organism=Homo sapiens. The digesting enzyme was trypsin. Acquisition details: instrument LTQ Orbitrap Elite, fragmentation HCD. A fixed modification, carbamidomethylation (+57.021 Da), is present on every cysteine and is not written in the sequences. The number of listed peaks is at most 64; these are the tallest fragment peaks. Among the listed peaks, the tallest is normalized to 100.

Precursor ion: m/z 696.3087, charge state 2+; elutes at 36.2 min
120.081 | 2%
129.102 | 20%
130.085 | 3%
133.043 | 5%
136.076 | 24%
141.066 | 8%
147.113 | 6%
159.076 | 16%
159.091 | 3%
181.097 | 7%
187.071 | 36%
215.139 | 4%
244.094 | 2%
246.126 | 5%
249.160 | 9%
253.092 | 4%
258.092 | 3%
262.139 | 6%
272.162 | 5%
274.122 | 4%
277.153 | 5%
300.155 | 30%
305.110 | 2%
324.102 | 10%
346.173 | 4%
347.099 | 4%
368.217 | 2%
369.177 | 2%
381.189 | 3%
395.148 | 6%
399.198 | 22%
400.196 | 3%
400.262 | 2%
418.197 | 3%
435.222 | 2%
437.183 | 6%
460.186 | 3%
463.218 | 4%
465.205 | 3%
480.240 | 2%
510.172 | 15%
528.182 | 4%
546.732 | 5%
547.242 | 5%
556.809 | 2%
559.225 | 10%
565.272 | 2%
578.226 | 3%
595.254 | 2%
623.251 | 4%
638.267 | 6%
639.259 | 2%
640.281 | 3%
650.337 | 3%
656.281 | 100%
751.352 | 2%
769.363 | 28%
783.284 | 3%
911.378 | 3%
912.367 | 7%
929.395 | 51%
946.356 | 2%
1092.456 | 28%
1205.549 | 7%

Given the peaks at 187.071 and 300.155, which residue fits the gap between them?
The distance between the peaks is 113.084, which fits the residue mass of leucine or isoleucine (L/I), 113.084.

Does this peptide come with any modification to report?
No, nothing to report.

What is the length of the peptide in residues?
It contains 11 residues.

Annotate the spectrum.
147.113 (y1) | 262.139 (y2) | 399.198 (y3) | 559.225 (y4) | 656.281 (y5) | 769.363 (y6) | 929.395 (y7) | 465.205 (y7++) | 1092.456 (y8) | 546.732 (y8++) | 1205.549 (y9) | 187.071 (b2) | 300.155 (b3) | 463.218 (b4) | 623.251 (b5) | 129.102 (y1-H2O) | 130.085 (y1-NH3) | 381.189 (y3-H2O) | 638.267 (y5-H2O) | 639.259 (y5-NH3) | 751.352 (y6-H2O) | 911.378 (y7-H2O) | 912.367 (y7-NH3) | 159.076 (a2) | 272.162 (a3) | 435.222 (a4) | 595.254 (a5) | 246.126 (CL-CO internal) | 249.160 (LY-CO internal) | 253.092 (HD internal) | 258.092 (PC internal) | 274.122 (CL internal) | 277.153 (LY internal) | 324.102 (YC internal) | 395.148 (PCH internal) | 437.183 (LYC internal) | 510.172 (PCHD internal) | 133.043 (imm. C(cam)) | 136.076 (imm. Y)

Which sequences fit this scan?
GELYCLPCHDK
Match probability: 99%

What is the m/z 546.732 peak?
Assignment for m/z 546.732: y8++, i.e. the last 8 residues (YCLPCHDK), charge 2+.

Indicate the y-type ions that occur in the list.
y1, y2, y3, y4, y5, y6, y7, y8 and y9.

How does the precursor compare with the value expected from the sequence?
Referenced to the computed m/z of 696.3078, the error is +1.4 ppm.

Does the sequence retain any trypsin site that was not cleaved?
Missed cleavages: none.